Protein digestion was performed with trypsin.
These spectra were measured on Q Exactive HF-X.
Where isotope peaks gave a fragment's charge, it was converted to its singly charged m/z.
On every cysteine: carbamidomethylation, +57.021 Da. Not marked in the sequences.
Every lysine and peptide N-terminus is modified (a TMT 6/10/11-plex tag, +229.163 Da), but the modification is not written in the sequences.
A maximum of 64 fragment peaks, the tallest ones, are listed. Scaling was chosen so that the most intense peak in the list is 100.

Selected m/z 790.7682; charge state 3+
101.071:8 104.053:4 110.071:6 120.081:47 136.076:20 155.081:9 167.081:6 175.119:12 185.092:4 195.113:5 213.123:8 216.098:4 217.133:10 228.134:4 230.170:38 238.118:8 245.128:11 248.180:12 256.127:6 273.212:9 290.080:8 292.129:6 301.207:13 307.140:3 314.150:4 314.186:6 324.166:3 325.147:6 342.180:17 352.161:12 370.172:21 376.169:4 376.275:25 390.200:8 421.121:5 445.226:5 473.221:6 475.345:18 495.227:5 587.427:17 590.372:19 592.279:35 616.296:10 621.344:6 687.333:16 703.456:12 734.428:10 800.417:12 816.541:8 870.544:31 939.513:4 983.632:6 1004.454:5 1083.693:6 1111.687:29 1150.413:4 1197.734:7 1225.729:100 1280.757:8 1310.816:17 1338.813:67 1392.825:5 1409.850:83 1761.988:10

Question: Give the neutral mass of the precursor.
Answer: 2369.283 Da [(m/z − 1.00728) × 3].

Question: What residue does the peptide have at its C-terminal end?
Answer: Threonine, T.

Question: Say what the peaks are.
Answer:
  495.227 y4
  592.279 y5
  587.427 b1
  870.544 b4
  983.632 b5
  1111.687 b6
  1225.729 b7
  1338.813 b8
  1409.850 b9
  1392.825 b9-NH3
  1761.988 b13-NH3
  1083.693 a6
  1197.734 a7
  1310.816 a8
  155.081 internal PG
  195.113 internal PP
  216.098 internal TN
  217.133 internal PF-CO
  228.134 internal NL
  238.118 internal PGT-H2O
  245.128 internal PF
  256.127 internal PGT
  342.180 internal PPF
  370.172 internal PGTN
  376.169 internal PFM
  473.221 internal PPFM
  101.071 Imm-Q
  104.053 Imm-M
  120.081 Imm-F
  230.170 cleaved tag

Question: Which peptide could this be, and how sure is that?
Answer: KPADLQNLAPGTNPPFMT
ID confidence: very strong

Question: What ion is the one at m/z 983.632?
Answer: The peak at m/z 983.632 belongs to b5, i.e. the first 5 residues (KPADL), charge 1+.

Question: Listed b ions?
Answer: b1, b4, b5, b6, b7, b8 and b9.

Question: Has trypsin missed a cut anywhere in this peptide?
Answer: Missed cleavages: none.